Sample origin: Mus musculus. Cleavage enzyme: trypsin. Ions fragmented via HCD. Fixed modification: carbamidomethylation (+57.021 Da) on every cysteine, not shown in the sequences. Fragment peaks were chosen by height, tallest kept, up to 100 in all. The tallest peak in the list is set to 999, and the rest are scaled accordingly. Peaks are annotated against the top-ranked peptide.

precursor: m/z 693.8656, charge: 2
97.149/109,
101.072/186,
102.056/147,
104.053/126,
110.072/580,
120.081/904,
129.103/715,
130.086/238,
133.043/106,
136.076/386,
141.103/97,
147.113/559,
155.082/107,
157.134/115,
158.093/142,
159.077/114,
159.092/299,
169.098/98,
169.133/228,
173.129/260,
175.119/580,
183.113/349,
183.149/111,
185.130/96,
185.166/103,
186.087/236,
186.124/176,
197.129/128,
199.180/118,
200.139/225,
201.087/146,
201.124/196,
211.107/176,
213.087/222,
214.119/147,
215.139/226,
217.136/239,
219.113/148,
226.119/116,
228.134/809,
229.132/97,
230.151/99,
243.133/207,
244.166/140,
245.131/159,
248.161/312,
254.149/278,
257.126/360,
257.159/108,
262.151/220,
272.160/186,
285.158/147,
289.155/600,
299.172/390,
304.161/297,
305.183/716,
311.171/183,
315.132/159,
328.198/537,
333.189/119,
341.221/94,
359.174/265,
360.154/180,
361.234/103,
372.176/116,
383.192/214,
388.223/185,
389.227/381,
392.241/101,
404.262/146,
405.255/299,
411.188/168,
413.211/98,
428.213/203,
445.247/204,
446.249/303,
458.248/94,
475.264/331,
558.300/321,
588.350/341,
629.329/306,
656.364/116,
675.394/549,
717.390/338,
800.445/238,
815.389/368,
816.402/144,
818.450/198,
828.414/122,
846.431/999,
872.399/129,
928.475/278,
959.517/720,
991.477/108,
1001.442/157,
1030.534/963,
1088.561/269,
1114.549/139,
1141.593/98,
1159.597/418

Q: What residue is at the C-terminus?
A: Arginine (R).

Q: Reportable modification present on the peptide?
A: No, there is none to report.

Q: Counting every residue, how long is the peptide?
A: 13 amino acid residues.

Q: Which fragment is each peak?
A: 175.12: y1; 333.19: y3; 475.26: y5; 588.35: y6; 717.39: y7; 846.43: y8; 959.52: y9; 1088.56: y10; 1159.60: y11; 228.13: b2; 299.17: b3; 428.21: b4; 158.09: y1-NH3; 229.13: y2-NH3; 211.11: b2-NH3; 411.19: b4-NH3; 200.14: a2; 315.13: int NAE; 372.18: int EIE; 102.06: imm(E)

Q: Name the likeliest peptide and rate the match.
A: LNAEIEELAASAR
Confidence: 99%

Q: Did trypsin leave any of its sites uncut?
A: Zero missed sites.